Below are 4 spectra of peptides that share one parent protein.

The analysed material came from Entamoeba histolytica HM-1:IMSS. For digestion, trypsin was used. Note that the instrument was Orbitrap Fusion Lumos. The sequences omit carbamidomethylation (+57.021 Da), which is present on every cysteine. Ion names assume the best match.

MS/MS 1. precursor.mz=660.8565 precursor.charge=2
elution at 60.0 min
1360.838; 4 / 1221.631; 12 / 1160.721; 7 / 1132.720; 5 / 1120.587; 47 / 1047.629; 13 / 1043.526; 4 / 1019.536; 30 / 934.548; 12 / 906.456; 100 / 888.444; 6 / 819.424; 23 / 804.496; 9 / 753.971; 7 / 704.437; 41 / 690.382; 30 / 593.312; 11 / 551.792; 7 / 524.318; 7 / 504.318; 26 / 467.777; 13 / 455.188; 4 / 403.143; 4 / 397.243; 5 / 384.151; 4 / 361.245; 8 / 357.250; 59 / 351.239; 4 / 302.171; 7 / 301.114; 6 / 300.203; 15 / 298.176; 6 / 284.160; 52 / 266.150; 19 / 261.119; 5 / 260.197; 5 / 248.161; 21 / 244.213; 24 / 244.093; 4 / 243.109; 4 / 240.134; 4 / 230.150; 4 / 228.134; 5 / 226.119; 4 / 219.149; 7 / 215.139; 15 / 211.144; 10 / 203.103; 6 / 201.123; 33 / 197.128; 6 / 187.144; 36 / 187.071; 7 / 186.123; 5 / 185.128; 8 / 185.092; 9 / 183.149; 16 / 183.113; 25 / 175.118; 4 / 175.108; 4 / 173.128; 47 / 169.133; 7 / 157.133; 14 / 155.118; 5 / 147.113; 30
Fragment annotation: y1+ (147.113), y2+ (260.197), y3+ (357.250), y4+ (504.318), y6+ (690.382), y7+ (819.424), y8+ (906.456), y9+ (1019.536), y10+ (1120.587), y11+ (1221.631), b2+ (201.123), b3+ (302.171), y8-H2O+ (888.444), y10-H2O++ (551.792), b2-H2O+ (183.113), b3-H2O+ (284.160), b4-H2O+ (397.243), a2+ (173.128), int TT-CO (175.108), int PI-CO (183.149), int TT-H2O (185.092), int EG (187.071), int TL-CO (187.144), int TL-H2O (197.128), int TT (203.103), int PI (211.144), int TL (215.139), int SEGE (403.143)
Likeliest peptide: VTTLSEGEFPIK
Probability correct: 99%

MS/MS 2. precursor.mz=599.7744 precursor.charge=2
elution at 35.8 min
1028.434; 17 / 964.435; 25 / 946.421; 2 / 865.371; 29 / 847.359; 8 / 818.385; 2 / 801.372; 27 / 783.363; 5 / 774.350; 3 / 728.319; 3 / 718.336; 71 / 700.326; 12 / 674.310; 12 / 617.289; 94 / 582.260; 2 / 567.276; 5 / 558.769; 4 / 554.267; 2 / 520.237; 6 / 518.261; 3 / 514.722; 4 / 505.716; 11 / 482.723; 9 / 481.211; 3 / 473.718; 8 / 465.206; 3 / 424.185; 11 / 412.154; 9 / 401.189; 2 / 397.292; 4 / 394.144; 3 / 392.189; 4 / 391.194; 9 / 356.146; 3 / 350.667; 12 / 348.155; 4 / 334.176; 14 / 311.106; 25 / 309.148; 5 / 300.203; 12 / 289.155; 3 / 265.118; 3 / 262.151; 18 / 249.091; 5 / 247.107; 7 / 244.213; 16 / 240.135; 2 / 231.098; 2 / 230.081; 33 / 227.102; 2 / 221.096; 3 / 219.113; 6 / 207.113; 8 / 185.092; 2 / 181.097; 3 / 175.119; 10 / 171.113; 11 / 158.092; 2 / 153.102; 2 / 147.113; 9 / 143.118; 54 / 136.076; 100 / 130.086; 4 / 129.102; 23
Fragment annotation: y1+ (175.119), y2+ (262.151), y3+ (391.194), y4+ (520.237), y5+ (617.289), y5++ (309.148), y6+ (718.336), y7+ (865.371), y8+ (1028.434), y8++ (514.722), b2+ (171.113), b3+ (334.176), b4+ (481.211), b5+ (582.260), y1-NH3+ (158.092), y6-H2O+ (700.326), y6-H2O++ (350.667), y7-CH4SO+ (801.372), y7-H2O+ (847.359), y7-H2O++ (424.185), y8-CH4SO+ (964.435), y8-CH4SO++ (482.723), y8-H2O++ (505.716), b2-H2O+ (153.102), b5-CH4SO+ (518.261), a2+ (143.118), a5+ (554.267), int M[+15.9949]T-CO (221.096), int PE (227.102), int M[+15.9949]T (249.091), int YM[+15.9949] (311.106), int PEE (356.146), int YM[+15.9949]T-H2O (394.144), int YM[+15.9949]T (412.154), Imm-Y (136.076)
Likeliest peptide: GIYM[+15.9949]TPEESR
Probability correct: 99%

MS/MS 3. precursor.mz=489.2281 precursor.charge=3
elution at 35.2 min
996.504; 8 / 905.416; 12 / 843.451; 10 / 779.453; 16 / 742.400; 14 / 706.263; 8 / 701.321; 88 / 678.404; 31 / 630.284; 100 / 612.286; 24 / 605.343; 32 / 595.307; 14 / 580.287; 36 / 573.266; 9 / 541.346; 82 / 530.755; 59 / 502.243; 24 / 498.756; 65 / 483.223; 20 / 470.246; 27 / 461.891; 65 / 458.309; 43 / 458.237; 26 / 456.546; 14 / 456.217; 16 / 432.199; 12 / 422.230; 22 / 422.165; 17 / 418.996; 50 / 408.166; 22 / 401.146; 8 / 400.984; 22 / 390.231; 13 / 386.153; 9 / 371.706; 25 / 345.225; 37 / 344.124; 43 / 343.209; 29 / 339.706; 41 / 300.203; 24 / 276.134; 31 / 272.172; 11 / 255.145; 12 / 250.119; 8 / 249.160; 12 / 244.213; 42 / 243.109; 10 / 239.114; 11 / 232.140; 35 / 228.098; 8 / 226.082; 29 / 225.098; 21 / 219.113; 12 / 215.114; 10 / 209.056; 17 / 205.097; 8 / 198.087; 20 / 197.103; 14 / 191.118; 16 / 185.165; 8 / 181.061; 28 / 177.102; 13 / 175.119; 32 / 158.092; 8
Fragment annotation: y1+ (175.119), y2+ (232.140), y3+ (345.225), y4+ (458.309), y5+ (605.343), y6+ (742.400), y6++ (371.706), y7+ (843.451), y7++ (422.230), y8++ (502.243), y9++ (530.755), y10++ (612.286), b2+ (243.109), y1-NH3+ (158.092), y5-CH4SO+ (541.346), y6-CH4SO+ (678.404), y6-CH4SO++ (339.706), y7-CH4SO+ (779.453), y7-CH4SO++ (390.231), y8-CH4SO++ (470.246), y9-CH4SO+ (996.504), y9-CH4SO++ (498.756), y10-CH4SO++ (580.287), b2-H2O+ (225.098), b2-NH3+ (226.082), b6-H2O+ (706.263), b7-H2O++ (422.165), a2+ (215.114), parent-H2O+++ (483.223)
Likeliest peptide: QNYGCTHM[+15.9949]IIGR
Probability correct: 99%

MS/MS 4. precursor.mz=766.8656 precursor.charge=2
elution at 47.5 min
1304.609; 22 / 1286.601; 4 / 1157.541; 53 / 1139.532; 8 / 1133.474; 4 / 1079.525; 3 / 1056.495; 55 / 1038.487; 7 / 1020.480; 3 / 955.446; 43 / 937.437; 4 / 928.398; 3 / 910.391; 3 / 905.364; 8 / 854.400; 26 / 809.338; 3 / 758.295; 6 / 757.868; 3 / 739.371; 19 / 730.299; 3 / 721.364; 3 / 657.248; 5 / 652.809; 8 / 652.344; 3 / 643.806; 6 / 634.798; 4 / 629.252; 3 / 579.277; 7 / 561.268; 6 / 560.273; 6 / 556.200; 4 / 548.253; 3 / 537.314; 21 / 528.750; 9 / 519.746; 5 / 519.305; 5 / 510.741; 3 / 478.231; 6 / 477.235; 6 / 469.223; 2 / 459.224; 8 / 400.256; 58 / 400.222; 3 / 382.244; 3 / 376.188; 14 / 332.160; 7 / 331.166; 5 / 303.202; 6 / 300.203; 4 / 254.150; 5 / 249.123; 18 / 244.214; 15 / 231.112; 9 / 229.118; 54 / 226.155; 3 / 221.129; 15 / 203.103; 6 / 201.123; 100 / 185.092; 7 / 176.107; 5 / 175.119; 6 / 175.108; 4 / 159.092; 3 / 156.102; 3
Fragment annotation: y3+ (303.202), y4+ (400.256), y5+ (537.314), y6+ (652.344), y7+ (739.371), y8+ (854.400), y9+ (955.446), y9++ (478.231), y10+ (1056.495), y10++ (528.750), y11+ (1157.541), y11++ (579.277), y12+ (1304.609), y12++ (652.809), b2+ (229.118), b3+ (376.188), b4+ (477.235), b10+ (1133.474), y4-H2O+ (382.244), y7-H2O+ (721.364), y9-H2O+ (937.437), y9-H2O++ (469.223), y10-H2O+ (1038.487), y10-H2O++ (519.746), y11-H2O+ (1139.532), y12-H2O+ (1286.601), y12-H2O++ (643.806), b4-H2O+ (459.224), b5-H2O+ (560.273), a2+ (201.123), int TT-CO (175.108), int TT-H2O (185.092), int TT (203.103), int FT-CO (221.129), int FT-H2O (231.112), int FT (249.123), int PGV (254.150)
Likeliest peptide: DIFTTTDSDHPGVK
Probability correct: 99%

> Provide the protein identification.
Sulfate adenylyltransferase (AS, O76156).

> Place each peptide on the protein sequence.
DIFTTTDSDHPGVK (142-155), VTTLSEGEFPIK (169-180), GIYMTPEESR (183-192), QNYGCTHMIIGR (291-302).

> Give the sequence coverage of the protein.
11% (48 of 423 residues).